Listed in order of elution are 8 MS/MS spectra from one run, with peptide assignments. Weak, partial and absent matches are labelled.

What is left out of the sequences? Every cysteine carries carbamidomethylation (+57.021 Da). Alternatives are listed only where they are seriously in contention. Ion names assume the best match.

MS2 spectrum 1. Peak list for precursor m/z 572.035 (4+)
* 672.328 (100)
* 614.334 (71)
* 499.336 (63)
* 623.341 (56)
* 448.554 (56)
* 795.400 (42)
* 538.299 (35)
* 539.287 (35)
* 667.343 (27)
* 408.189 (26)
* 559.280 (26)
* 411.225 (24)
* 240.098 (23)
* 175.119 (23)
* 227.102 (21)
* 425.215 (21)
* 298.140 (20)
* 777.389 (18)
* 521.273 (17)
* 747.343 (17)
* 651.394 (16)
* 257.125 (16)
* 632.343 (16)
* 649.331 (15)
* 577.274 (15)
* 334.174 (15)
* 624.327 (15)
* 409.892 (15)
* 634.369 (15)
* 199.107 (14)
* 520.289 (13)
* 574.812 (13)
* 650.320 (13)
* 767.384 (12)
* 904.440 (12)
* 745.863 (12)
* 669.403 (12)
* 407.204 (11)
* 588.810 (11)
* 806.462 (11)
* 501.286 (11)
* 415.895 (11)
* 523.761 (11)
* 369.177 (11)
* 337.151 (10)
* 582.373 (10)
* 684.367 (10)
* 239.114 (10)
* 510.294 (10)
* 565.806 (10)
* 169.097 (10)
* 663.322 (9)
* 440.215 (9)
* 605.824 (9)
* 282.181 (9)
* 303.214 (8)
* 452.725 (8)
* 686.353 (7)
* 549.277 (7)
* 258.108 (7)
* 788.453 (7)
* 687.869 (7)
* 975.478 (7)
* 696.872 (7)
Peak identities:
y1 175.119
y2 303.214
y4 499.336
y6 767.384
y7 904.440
y7++ 452.725
y8 975.478
y9++ 523.761
y10++ 559.280
y12++ 672.328
y12+++ 448.554
y13++ 745.863
b2 257.125
b4 425.215
b5 538.299
b6 667.343
b7 795.400
y5-H3PO4 582.373
y5-NH3 663.322
y6-H3PO4 669.403
y7-H3PO4 806.462
y10-H3PO4++ 510.294
y11-H3PO4++ 574.812
y12-H3PO4++ 623.341
y13-H3PO4++ 696.872
b2-H2O 239.114
b2-NH3 240.098
b3-NH3 337.151
b4-H2O 407.204
b4-NH3 408.189
b5-H2O 520.289
b5-NH3 521.273
b6-H2O 649.331
b6-NH3 650.320
b7-H2O 777.389
internal PA 169.097
internal PE-CO 199.107
internal PE 227.102
internal EQ 258.108
internal PAL 282.181
internal PEA 298.140
internal PEAA 369.177
internal PALE 411.225
internal PEAAA 440.215
internal PALEQ 539.287
internal PEAAAH 577.274
internal PALEQF 686.353
Suggested sequence: QQPALEQFPEAAAHST[+79.9663]PVKR
Conf.: very likely
PTMs: phosphorylation on T16

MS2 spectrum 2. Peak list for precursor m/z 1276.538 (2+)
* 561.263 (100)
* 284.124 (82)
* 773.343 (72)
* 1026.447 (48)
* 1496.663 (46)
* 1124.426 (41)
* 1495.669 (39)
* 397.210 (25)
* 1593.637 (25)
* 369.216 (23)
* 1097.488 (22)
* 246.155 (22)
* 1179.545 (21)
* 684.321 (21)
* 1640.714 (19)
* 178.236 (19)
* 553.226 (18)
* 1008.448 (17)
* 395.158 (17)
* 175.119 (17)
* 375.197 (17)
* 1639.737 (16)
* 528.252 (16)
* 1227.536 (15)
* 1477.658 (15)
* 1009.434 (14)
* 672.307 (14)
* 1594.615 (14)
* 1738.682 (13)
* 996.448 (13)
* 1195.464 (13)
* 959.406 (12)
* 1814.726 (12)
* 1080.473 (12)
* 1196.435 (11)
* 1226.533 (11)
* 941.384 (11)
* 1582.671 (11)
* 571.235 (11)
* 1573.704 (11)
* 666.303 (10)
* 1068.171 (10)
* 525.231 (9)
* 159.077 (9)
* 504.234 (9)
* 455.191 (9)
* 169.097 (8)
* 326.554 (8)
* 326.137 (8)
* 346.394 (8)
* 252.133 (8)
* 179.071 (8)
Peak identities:
y1 175.119
y2 246.155
y3 375.197
y4 504.234
y5 561.263
y7 773.343
y10 1124.426
y11 1195.464
y15 1593.637
b2 159.077
b6 571.235
b7 684.321
b10 959.406
y10-H3PO4 1026.447
y11-H3PO4 1097.488
y12-H3PO4 1226.533
y15-H3PO4 1495.669
y17-H3PO4 1639.737
b6-H2O 553.226
b7-H2O 666.303
prec-H3PO4++ 1227.536
internal PA 169.097
internal PAD 284.124
internal PADL 397.210
internal PADLM 528.252
y15-H3PO4 iso1 1496.663
Suggested sequence: SAEPADLMGSPTAEAPSS[+79.9663]PDGEEAR
Conf.: very likely
Could also be: SAEPADLMGSPTAEAPS[+79.9663]SPDGEEAR [long shot]
Too few site-determining ions to place the modification firmly.
PTMs: phosphorylation on S18
Taxon: Mus musculus

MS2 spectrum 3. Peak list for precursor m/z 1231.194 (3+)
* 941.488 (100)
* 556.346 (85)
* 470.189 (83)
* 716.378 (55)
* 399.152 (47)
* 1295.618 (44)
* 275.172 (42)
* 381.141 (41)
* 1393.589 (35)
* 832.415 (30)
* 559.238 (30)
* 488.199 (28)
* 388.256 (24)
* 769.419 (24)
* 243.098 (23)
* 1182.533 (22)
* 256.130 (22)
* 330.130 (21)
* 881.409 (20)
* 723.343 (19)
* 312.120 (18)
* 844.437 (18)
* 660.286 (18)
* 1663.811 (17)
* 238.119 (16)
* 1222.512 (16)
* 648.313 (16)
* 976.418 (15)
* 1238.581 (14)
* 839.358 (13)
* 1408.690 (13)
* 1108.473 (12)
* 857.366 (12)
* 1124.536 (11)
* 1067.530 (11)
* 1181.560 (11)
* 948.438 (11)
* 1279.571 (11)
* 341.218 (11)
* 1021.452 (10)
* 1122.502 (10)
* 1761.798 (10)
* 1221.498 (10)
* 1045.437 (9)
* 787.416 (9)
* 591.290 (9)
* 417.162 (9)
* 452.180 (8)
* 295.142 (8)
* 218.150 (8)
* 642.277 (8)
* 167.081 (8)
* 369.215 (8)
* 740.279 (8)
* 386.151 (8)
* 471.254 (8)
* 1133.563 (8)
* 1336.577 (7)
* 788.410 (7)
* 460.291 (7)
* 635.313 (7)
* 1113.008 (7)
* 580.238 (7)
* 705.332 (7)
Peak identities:
y2 218.150
y3 275.172
y4 388.256
y6 556.346
y7 716.378
y8 787.416
y9 844.437
y10 941.488
y10++ 471.254
y11 1108.473
y15 1336.577
y16 1393.589
y20 1761.798
y20++ 881.409
b2 243.098
b3 330.130
b4 417.162
b5 488.199
b6 559.238
b7 660.286
y12-H3PO4 1067.530
y14-H3PO4 1181.560
y14-H3PO4++ 591.290
y15-H3PO4 1238.581
y16-H3PO4 1295.618
y16-H3PO4++ 648.313
y17-H3PO4 1408.690
y20-H3PO4 1663.811
y20-H3PO4++ 832.415
b3-H2O 312.120
b4-H2O 399.152
b5-H2O 470.189
b7-H2O 642.277
b9-H3PO4 857.366
internal PSA-H2O 238.119
internal PSA 256.130
internal PSAL 369.215
internal PGAC 386.151
Suggested sequence: [+42.0106]-AESSAATQS[+79.9663]PSVSSSSSGAEPSALGGGGGS[+79.9663]PGACPALGAK
Conf.: very likely
Could also be: [+42.0106]-AESSAATQSPS[+79.9663]VSSSSSGAEPSALGGGGGS[+79.9663]PGACPALGAK [long shot]
Too few site-determining ions to place the modification firmly.
PTMs: acetylation on the N-terminus, phosphorylation on S9 and phosphorylation on S30
Taxon: Mus musculus

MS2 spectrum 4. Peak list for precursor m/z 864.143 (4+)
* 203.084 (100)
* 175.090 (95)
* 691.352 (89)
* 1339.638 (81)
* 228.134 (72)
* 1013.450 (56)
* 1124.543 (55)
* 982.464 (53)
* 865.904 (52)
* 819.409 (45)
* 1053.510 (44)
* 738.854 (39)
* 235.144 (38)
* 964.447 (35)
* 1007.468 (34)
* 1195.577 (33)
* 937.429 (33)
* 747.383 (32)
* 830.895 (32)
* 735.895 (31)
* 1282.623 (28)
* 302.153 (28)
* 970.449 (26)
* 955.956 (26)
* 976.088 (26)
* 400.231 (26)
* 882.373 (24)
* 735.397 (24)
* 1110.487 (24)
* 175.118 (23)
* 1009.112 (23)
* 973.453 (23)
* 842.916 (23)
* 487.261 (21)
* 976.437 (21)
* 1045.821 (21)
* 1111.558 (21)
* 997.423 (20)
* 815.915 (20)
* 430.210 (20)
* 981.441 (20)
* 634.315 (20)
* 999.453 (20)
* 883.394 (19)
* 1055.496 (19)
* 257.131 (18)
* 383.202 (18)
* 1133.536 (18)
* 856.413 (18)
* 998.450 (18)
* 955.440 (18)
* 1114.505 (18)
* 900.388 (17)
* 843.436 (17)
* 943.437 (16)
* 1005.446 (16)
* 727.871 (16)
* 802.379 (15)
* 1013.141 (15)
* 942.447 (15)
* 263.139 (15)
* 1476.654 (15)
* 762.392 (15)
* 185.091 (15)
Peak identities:
y1 175.118
y3 400.231
y4 487.261
y6 691.352
y7 819.409
y8 982.464
y9 1053.510
y10 1124.543
y11 1195.577
y12 1282.623
y13 1339.638
y14++ 738.854
y16++ 830.895
y19++ 1013.450
b2 203.084
b3 302.153
b4 430.210
y3-NH3 383.202
y7-NH3 802.379
y8-H2O 964.447
b9-H2O 942.447
a2 175.090
internal PS 185.091
internal VQ 228.134
Suggested sequence: AMVQVSDQTMHSIPTS[+79.9663]PSHGSAAAYQGFSPQR
Conf.: likely
Could also be: AMVQVSDQTMHSIPT[+79.9663]SPSHGSAAAYQGFSPQR [long shot]
Too few site-determining ions to place the modification firmly.
Taxon: Mus musculus

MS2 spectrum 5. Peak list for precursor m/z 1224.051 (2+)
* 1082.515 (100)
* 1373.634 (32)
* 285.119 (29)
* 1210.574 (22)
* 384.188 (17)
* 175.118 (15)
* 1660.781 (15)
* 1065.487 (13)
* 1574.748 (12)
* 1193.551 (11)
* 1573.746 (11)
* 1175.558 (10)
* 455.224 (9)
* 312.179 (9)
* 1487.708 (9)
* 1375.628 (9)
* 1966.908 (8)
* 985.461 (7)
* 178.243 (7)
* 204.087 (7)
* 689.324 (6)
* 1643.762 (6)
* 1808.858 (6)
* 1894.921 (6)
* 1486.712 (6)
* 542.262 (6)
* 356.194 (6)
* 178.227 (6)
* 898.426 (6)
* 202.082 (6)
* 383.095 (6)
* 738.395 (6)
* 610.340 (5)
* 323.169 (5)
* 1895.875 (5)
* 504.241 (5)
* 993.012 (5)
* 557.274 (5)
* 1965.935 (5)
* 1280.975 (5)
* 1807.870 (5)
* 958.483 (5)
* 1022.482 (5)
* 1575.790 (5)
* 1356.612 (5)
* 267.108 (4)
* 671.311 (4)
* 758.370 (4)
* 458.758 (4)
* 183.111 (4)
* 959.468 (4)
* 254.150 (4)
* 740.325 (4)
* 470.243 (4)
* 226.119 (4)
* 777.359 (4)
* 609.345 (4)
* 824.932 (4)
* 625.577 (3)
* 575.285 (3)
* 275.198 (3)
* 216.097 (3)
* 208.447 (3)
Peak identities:
y1 175.118
y2 312.179
y5 610.340
y6 738.395
y7 898.426
y8 985.461
y9 1082.515
y10 1210.574
y11 1373.634
y12 1486.712
y13 1573.746
y14 1660.781
y15 1807.870
y17 1965.935
b2 202.082
b3 383.095
y9-NH3 1065.487
y10-NH3 1193.551
y11-NH3 1356.612
y14-NH3 1643.762
b3-H3PO4 285.119
b4-H3PO4 384.188
b5-H3PO4 455.224
b6-H3PO4 542.262
b7-H3PO4 689.324
internal QP 226.119
y12 iso1 1487.708
y13 iso1 1574.748
y15 iso1 1808.858
Suggested sequence: SNT[+79.9663]VASFSSLYQPSCQGQLHR
Conf.: very likely
PTMs: phosphorylation on T3
Taxon: Mus musculus

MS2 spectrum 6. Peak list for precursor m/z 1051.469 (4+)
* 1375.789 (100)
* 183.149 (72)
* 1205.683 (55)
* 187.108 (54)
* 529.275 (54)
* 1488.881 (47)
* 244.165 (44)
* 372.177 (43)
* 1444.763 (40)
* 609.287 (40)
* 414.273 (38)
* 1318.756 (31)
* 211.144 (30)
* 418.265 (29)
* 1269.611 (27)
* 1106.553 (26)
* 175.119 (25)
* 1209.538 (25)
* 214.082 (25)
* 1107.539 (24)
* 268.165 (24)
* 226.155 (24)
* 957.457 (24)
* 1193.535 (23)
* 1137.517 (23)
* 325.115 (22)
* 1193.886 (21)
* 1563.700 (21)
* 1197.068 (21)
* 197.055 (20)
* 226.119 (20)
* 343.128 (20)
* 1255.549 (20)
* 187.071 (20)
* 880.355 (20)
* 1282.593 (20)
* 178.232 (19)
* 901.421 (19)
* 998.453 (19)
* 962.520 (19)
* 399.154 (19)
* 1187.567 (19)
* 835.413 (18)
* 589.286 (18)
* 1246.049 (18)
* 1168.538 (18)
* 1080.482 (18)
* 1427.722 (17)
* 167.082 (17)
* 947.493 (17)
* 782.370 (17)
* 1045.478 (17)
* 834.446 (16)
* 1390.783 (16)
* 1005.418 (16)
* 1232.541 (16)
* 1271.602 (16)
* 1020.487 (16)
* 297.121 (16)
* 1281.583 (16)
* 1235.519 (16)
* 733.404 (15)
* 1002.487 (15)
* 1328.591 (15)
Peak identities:
y4 418.265
y7 733.404
y8 834.446
y9 962.520
y11 1106.553
y14 1444.763
y22++ 1246.049
b11++ 589.286
y14-NH3 1427.722
a2 187.108
Suggested sequence: DVPLGPEDPKEEDGSFDY[+79.9663]SDEDNKPLQGSQTSLDGTIK
Conf.: toss-up
Could also be: DVPLGPEDPKEEDGSFDYS[+79.9663]DEDNKPLQGSQTSLDGTIK [long shot]
Too few site-determining ions to place the modification firmly.

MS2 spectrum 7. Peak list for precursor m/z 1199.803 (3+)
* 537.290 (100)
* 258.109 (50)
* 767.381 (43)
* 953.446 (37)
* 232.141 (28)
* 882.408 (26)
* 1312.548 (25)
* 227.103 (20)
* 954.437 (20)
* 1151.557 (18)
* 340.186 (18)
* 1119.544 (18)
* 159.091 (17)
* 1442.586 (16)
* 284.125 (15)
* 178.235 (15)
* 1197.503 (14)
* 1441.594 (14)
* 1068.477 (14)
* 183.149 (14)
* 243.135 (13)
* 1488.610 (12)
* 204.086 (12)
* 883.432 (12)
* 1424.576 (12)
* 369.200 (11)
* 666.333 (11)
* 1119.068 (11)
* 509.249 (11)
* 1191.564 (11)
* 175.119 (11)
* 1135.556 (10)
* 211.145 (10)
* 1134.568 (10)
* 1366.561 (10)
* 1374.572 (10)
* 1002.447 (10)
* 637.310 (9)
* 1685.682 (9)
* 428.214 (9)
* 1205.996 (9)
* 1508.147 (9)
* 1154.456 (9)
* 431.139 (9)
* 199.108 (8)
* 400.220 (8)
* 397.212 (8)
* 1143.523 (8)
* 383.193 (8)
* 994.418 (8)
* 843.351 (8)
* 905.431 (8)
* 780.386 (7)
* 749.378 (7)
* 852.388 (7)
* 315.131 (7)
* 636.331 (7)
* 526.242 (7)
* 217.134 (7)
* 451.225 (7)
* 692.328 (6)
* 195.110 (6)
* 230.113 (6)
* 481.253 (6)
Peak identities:
y1 175.119
y2 232.141
y3 369.200
y5 537.290
y6 666.333
y7 767.381
y8 882.408
y9 953.446
y10 1068.477
y12 1312.548
y13 1441.594
b3 258.109
b5 428.214
y7-H2O 749.378
a3 230.113
a5 400.220
internal PL-CO 183.149
internal PE-CO 199.108
internal PL 211.145
internal PE 227.103
internal EL 243.135
internal GPE 284.125
internal EPL 340.186
internal ELGP 397.212
internal DEDA 431.139
W immonium 159.091
y13 iso1 1442.586
Suggested sequence: GAELGPEPLELS[+79.9663]DS[+79.9663]GDDAGWEDEDADTEPAHGR
Conf.: very likely
PTMs: phosphorylation on S12 and phosphorylation on S14
Taxon: Mus musculus

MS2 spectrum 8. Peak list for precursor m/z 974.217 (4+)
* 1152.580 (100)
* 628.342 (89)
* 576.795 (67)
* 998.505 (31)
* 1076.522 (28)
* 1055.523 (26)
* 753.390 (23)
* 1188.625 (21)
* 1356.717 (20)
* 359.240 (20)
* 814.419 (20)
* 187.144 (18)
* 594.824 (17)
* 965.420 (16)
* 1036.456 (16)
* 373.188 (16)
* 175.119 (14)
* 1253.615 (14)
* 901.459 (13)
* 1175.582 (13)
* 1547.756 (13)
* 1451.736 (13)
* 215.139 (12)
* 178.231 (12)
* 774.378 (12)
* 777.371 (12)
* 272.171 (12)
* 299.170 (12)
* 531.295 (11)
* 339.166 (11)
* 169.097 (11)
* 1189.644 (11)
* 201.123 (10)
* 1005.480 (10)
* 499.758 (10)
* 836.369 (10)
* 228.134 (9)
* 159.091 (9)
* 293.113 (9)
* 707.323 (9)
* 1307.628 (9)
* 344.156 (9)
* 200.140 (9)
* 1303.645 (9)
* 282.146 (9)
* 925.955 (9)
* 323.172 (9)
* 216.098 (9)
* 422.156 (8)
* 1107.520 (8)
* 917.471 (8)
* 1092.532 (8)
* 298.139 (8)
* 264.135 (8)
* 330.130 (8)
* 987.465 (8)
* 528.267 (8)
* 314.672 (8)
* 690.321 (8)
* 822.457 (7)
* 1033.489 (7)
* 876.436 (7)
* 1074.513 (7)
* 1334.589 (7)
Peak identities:
y1 175.119
y3 359.240
y5 531.295
y6 628.342
y6++ 314.672
y7 814.419
y8 901.459
y9 998.505
y9++ 499.758
y10 1055.523
y10++ 528.267
y11 1152.580
y11++ 576.795
y12 1253.615
y14 1451.736
y23++ 1188.625
b2 215.139
b6 707.323
b7 836.369
b8 965.420
b9 1036.456
a2 187.144
internal QV-CO 200.140
internal IS 201.123
internal QV 228.134
internal YE 293.113
internal QVA 299.170
internal EEA 330.130
internal PGPS 339.166
internal YEE 422.156
W immonium 159.091
Suggested sequence: TLYEEAEEASDIS[+79.9663]QQVANLAISPTTPGPSWPGDALR
Conf.: long shot
Could also be: TLYEEAEEASDISQQVANLAIS[+79.9663]PTTPGPSWPGDALR [long shot]; TLYEEAEEAS[+79.9663]DISQQVANLAISPTTPGPSWPGDALR [long shot]
Too few site-determining ions to place the modification firmly.
Taxon: Mus musculus

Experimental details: Organism of origin: Mus musculus. Experimental condition: strain: C57; material: sensorimotor cortex homogenate; treatment: monomeric alpha-synuclein (control); time: 3 months post-injection; extract: phosphopeptide enrichment (PolyMAC). Peptides were produced with trypsin as the protease. Instrument: Orbitrap Fusion Lumos; fragmentation: HCD.